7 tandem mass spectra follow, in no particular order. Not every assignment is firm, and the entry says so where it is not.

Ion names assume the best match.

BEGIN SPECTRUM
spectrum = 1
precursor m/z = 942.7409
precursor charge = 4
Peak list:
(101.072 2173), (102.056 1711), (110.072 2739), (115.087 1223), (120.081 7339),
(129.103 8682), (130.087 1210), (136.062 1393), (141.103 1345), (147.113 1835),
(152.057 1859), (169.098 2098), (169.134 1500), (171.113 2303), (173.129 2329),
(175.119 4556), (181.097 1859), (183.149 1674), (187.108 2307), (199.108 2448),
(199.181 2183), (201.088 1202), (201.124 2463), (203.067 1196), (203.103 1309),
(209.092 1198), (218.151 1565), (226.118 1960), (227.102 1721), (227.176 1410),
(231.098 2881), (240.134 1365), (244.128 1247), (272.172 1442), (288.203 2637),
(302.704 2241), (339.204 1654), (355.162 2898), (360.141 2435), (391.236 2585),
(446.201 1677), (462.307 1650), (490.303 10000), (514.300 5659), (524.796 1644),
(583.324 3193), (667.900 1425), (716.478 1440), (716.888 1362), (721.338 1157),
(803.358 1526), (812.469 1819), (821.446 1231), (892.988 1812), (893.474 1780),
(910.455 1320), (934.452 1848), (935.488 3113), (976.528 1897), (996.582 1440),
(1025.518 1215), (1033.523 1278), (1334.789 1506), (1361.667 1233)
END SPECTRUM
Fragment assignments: 490.303: int. PPPVV | 120.081: imm(F) | 514.300: y4 | 175.119: y1 | 583.324: y5-H3PO4 | 288.203: y2 | 391.236: int. PPPV | 199.181: a2 | 101.072: imm(Q) | 976.528: y18-H3PO4++ | 812.469: y7-H3PO4 | 102.056: imm(E) | 339.204: int. PLQ | 1334.789: y12-H3PO4 | 716.478: b7 | 996.582: y9-H3PO4 | 667.900: y12-H3PO4++ | 227.176: b2 | 716.888: y12++ | 910.455: y7 | 1025.518: y18++
Match: LLPPPVVPSFNLEDSILSDNSTPLQAITKS(+79.97)PELR
Est. probability: 90%

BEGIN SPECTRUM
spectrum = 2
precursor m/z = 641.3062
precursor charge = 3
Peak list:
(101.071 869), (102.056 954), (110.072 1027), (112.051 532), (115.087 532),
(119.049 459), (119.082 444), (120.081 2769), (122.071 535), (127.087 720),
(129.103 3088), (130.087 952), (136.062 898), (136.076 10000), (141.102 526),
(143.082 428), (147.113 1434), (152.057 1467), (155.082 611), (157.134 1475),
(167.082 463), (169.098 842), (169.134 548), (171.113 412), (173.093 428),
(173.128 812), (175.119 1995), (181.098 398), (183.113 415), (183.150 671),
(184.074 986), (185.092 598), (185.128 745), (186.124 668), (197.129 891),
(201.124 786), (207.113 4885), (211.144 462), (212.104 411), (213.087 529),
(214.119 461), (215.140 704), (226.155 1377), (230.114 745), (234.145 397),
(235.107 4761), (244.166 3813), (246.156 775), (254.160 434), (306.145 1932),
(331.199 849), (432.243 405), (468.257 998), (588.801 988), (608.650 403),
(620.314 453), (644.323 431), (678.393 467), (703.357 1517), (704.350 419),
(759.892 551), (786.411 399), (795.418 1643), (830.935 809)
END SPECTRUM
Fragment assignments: 136.076: imm(Y) | 207.113: a2 | 235.107: b2 | 244.166: y2 | 129.103: y1-H2O | 306.145: b3 | 795.418: y15-H3PO4++ | 703.357: y13-H3PO4++ | 157.134: int. AI-CO | 147.113: y1 | 226.155: y2-H2O | 110.072: imm(H) | 588.801: y11-H3PO4++ | 130.087: y1-NH3 | 197.129: int. IT-H2O | 101.071: imm(Q) | 331.199: y3 | 830.935: y16-H3PO4++ | 185.128: int. AI | 230.114: int. TQ | 215.140: int. IT | 185.092: int. SP | 759.892: y14-H3PO4++ | 115.087: int. AA-CO | 167.082: int. SP-H2O | 620.314: y6 | 254.160: int. PR | 143.082: int. AA | 212.104: int. TQ-H2O | 432.243: y4 | 608.650: precursor-H3PO4+++
Match: YAAITQPRPHS(+79.97)GMTSPK
Est. probability: 95%

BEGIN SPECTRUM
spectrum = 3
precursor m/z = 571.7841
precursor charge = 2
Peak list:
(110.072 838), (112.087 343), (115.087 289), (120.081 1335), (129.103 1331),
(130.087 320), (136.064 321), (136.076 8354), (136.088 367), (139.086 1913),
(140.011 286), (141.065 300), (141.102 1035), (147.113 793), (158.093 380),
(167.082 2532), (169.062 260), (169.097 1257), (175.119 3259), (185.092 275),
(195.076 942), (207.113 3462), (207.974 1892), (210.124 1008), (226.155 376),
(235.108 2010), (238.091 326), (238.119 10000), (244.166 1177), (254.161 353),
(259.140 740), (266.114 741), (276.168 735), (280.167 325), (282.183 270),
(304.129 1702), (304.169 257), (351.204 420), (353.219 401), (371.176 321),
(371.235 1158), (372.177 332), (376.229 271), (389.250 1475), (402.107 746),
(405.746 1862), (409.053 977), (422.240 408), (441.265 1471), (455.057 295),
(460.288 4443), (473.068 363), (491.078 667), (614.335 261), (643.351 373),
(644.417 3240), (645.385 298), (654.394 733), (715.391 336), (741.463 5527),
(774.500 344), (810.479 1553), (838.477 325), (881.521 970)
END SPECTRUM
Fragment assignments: 136.076: imm(Y) | 741.463: y7 | 460.288: y4 | 207.113: a2 | 175.119: y1 | 235.108: b2 | 405.746: y8-H3PO4++ | 304.129: b3-H3PO4 | 810.479: y8-H3PO4 | 389.250: y3 | 441.265: y9-H3PO4++ | 169.097: int. PA | 371.235: y7++ | 141.102: int. PA-CO | 881.521: y9-H3PO4 | 402.107: b3 | 259.140: y2-NH3 | 276.168: y2 | 353.219: int. PALA | 158.093: y1-NH3 | 112.087: imm(R-NH3) | 282.183: int. PAL
Match: YAS(+79.97)PALALTR
Est. probability: 99%

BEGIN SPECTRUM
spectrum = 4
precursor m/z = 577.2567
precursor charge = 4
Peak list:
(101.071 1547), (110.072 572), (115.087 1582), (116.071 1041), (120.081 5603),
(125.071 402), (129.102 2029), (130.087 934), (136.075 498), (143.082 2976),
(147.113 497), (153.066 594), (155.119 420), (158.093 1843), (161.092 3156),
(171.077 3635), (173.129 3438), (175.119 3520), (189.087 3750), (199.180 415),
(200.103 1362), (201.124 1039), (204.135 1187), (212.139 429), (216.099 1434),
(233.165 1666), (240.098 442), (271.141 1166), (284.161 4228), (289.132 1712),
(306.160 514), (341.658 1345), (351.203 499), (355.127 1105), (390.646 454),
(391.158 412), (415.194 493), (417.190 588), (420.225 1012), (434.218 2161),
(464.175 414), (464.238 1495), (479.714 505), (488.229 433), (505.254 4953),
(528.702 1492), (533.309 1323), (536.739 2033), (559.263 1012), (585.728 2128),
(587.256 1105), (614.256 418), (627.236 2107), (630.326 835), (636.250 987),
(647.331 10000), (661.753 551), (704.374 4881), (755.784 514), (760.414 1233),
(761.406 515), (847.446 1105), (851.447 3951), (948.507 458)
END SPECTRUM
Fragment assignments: 647.331: y6 | 120.081: imm(F) | 505.254: y4 | 189.087: int. TS | 171.077: int. TS-H2O | 175.119: y1 | 173.129: int. SI-CO | 161.092: int. TS-CO | 143.082: int. AA | 434.218: y3 | 585.728: b9++ | 627.236: b10-H2O++ | 536.739: b9-H3PO4++ | 158.093: y1-NH3 | 289.132: y2-NH3 | 115.087: int. AA-CO | 101.071: imm(Q) | 464.238: b4-H3PO4 | 528.702: b8++ | 216.099: int. NT | 200.103: int. AQ | 341.658: b6-H3PO4++ | 760.414: y7 | 271.141: int. AAQ | 847.446: y8 | 355.127: b5++ | 587.256: b10-H3PO4++ | 201.124: int. SI | 559.263: y5-NH3 | 636.250: b10++ | 417.190: y3-NH3 | 110.072: imm(H) | 306.160: y2 | 479.714: b8-H3PO4++ | 415.194: b7-H3PO4++ | 390.646: b6++ | 488.229: y4-NH3 | 464.175: b7++
Match: TRS(+79.97)HM(+15.99)AFENTSTSIAAAQMR
Est. probability: 65%
Other contenders: T(+79.97)RSHM(+15.99)AFENTSTSIAAAQMR [35%]
The doubt is over which residue is modified.

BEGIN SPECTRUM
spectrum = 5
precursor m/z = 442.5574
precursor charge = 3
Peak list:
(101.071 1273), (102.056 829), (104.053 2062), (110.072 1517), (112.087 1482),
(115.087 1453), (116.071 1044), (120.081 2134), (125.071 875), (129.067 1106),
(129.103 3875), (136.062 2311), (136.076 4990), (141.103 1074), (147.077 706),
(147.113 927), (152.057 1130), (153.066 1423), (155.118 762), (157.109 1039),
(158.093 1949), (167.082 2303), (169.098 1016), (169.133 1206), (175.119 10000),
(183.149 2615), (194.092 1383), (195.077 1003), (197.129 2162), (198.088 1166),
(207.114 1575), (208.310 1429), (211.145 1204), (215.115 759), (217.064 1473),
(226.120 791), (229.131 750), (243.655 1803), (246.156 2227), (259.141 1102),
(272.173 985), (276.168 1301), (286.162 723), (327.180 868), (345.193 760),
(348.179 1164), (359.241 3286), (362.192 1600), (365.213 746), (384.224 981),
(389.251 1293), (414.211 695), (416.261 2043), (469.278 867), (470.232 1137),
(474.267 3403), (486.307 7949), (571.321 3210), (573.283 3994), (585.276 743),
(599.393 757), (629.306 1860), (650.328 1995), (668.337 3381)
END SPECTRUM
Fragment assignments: 175.119: y1 | 486.307: y4 | 158.093: y1-NH3 | 629.306: b6-H3PO4 | 243.655: y4++ | 112.087: imm(R-NH3) | 276.168: y2 | 389.251: y3 | 101.071: imm(Q) | 259.141: y2-NH3 | 157.109: y1-H2O | 327.180: b3-H2O | 469.278: y4-NH3 | 345.193: b3 | 599.393: y5 | 585.276: y10++ | 414.211: b4-H3PO4
Match: RSTS(+79.97)SQLPITR
Est. probability: 40%
Other contenders: RSTSS(+79.97)QLPITR [40%]; RS(+79.97)TSSQLPITR [10%]; RST(+79.97)SSQLPITR [5%]
The doubt is over which residue is modified.

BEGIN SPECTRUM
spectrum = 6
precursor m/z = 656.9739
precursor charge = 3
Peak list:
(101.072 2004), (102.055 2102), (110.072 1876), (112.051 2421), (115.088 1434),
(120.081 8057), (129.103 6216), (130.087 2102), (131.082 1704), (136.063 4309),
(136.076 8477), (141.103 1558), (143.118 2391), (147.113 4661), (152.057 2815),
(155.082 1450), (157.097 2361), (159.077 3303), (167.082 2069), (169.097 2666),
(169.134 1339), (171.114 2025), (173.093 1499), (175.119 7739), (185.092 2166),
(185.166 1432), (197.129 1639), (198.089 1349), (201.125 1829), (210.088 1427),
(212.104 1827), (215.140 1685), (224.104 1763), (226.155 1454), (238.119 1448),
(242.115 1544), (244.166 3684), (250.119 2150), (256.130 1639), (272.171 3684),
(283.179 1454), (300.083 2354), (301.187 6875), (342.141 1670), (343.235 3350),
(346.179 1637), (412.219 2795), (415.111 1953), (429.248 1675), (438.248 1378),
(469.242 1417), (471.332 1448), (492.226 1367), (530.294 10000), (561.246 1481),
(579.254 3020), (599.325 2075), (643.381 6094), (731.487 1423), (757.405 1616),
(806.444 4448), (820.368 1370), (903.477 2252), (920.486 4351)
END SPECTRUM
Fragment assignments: 530.294: y5 | 136.076: imm(Y) | 301.187: y3 | 129.103: y1-H2O | 643.381: y6 | 147.113: y1 | 806.444: y7 | 920.486: y8 | 244.166: y2 | 159.077: b2 | 412.219: y4-NH3 | 130.087: y1-NH3 | 101.072: imm(Q) | 224.104: int. PSG-H2O | 131.082: a2 | 429.248: y4 | 342.141: b4-H2O | 242.115: int. PSG | 226.155: y2-H2O | 283.179: y3-H2O | 469.242: int. PSGLN
Match: GTSNPAS(+79.97)PSGLNYITQGPK
Est. probability: 55%
Other contenders: GTS(+79.97)NPASPSGLNYITQGPK [20%]; GTSNPASPS(+79.97)GLNYITQGPK [20%]
The doubt is over which residue is modified.

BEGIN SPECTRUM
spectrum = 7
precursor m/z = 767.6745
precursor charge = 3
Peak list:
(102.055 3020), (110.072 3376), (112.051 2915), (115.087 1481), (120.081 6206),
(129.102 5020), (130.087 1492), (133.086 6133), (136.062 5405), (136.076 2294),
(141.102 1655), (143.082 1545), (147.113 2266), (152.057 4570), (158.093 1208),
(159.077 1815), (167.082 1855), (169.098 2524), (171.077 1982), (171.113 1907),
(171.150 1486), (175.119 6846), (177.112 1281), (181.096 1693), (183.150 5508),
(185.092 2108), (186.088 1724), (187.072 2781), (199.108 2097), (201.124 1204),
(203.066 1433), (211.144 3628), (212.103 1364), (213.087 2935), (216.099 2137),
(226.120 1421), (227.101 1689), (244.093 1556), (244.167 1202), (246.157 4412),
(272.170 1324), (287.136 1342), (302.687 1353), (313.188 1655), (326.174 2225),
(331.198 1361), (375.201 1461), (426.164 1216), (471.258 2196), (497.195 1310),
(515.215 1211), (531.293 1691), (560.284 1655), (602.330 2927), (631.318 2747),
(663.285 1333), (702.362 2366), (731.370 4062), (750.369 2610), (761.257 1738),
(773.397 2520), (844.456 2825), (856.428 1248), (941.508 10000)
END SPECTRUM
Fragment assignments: 941.508: y8 | 175.119: y1 | 120.081: imm(F) | 246.157: y2 | 731.370: y6 | 102.055: imm(E) | 602.330: y5 | 844.456: y7 | 471.258: y8++ | 216.099: int. TGG | 171.077: b2-H3PO4 | 186.088: int. GAG | 244.093: int. GGE | 375.201: y3 | 287.136: int. ANT | 515.215: b6-H3PO4 | 158.093: y1-NH3
Match: S(+79.97)TTGGEFGAGEANTPLENLEAR
Est. probability: 40%
Other contenders: ST(+79.97)TGGEFGAGEANTPLENLEAR [20%]; STTGGEFGAGEANT(+79.97)PLENLEAR [15%]; STT(+79.97)GGEFGAGEANTPLENLEAR [5%]
The doubt is over which residue is modified.

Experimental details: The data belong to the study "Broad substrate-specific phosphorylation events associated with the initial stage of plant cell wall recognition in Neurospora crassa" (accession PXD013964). Species: Neurospora crassa. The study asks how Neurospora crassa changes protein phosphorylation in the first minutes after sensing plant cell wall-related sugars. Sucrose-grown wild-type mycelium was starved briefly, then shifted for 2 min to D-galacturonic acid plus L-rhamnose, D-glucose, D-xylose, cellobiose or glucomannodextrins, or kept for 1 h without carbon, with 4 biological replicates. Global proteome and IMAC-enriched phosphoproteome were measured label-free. Enzyme: trypsin. Instrument = Q Exactive.